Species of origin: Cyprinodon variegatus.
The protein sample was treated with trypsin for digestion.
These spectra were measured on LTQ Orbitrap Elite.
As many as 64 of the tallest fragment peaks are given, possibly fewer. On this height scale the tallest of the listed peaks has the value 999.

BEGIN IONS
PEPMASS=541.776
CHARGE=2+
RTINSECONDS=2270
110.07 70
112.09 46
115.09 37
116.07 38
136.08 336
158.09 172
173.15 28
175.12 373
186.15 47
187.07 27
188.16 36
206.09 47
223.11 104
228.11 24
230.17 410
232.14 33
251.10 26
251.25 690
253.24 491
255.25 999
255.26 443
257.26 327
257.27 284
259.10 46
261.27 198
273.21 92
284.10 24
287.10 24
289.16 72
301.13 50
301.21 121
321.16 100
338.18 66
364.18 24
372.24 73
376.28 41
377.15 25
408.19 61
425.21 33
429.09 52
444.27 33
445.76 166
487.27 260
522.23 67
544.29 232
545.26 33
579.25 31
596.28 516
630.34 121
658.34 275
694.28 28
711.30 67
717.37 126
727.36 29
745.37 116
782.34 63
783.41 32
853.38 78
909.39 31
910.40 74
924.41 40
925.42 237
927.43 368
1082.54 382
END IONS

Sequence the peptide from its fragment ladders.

Precursor m/z 541.776 at 2+ works out to 1081.537 Da neutral mass.

y ladder from the C-terminus, baseline water + proton = 19.018:
y1 175.12: +156.10 = R
y2 338.18: +163.06 = Y
y3 425.21: +87.03 = S
y5 596.28: +171.07 = tentatively G + N, order unknown
y6 711.30: +115.02 = D
y7 782.34: +71.04 = A
Last y ion to whole peptide (MH+): 300.20 = A with the terminal +229.16

b series, read from the N-terminus, starting from a proton (1.007):
b1 301.21: +300.20 = A with the terminal +229.16
b2 372.24: +71.03 = A
b3 487.27: +115.03 = D
b4 544.29: +57.02 = G
b5 658.34: +114.05 = N
b6 745.37: +87.03 = S
Going from the last b ion to the whole peptide (MH+ minus water): 319.16 = tentatively R + Y, order unknown

So the match is (+229.16)-AADGNSYR, and its mass works out to 1081.536 Da.

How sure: high
Peak annotations: 175.12 = y1 | 338.18 = y2 | 425.21 = y3 | 596.28 = y5 | 711.30 = y6 | 782.34 = y7 | 301.21 = b1 | 372.24 = b2 | 487.27 = b3 | 544.29 = b4 | 658.34 = b5 | 745.37 = b6 | 158.09 = y1-NH3 | 321.16 = y2-NH3 | 408.19 = y3-NH3 | 522.23 = y4-NH3 | 579.25 = y5-NH3 | 694.28 = y6-NH3 | 727.36 = b6-H2O | 273.21 = a1 | 630.34 = a5 | 717.37 = a6 | 1082.54 = precursor | 259.10 = int GNS | 287.10 = int DGN | 112.09 = Imm-R-NH3 | 136.08 = Imm-Y | 230.17 = intact tag